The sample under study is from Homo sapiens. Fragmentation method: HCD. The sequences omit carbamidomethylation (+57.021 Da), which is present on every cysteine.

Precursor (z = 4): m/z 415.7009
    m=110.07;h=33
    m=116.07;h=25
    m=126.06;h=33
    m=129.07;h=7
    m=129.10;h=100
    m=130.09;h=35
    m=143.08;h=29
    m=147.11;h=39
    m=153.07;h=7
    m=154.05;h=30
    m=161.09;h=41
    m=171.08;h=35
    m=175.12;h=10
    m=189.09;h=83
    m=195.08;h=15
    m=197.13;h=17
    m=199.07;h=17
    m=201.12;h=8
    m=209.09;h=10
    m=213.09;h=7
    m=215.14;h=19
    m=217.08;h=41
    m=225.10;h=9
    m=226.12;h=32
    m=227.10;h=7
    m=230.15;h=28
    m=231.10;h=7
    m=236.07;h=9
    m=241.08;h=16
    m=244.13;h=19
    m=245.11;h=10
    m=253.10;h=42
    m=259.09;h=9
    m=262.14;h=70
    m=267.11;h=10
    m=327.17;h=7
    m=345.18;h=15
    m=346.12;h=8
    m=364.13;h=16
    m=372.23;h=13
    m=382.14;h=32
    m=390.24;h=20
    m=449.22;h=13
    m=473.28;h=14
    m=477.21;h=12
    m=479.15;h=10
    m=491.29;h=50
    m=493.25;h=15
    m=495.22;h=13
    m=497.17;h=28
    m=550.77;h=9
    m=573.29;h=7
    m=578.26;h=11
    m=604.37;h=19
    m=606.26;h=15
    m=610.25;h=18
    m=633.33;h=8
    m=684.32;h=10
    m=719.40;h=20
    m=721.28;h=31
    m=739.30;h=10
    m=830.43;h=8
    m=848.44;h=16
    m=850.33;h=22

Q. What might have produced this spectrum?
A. TSEEIDHEDITKDK
Confidence: confident
Close rivals: none in contention

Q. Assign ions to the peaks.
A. 129.10 [y1-H2O], 189.09 [b2], 262.14 [y2], 491.29 [y4], 161.09 [a2], 147.11 [y1], 130.09 [y1-NH3], 171.08 [b2-H2O], 110.07 [Imm-H], 382.14 [int(DHE)], 497.17 [int(DHED)], 390.24 [y3], 719.40 [y6], 604.37 [y5], 244.13 [y2-H2O], 364.13 [int(DHE-H2O)], 848.44 [y7], 345.18 [int(TKD)], 473.28 [y4-H2O], 495.22 [int(EIDH)], 372.23 [y3-H2O], 245.11 [y2-NH3], 550.77 [y9^2+], 830.43 [y7-H2O], 346.12 [int(SEE)], 327.17 [int(TKD-H2O)]

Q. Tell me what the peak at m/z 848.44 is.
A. m/z 848.44 represents y7, namely the last 7 residues (EDITKDK), charge 1+.

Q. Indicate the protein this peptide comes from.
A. Interleukin-12 subunit alpha (IL12A, P29459), residues 65 to 78.

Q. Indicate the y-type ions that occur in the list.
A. y1, y2, y3, y4, y5, y6, y7 and y9.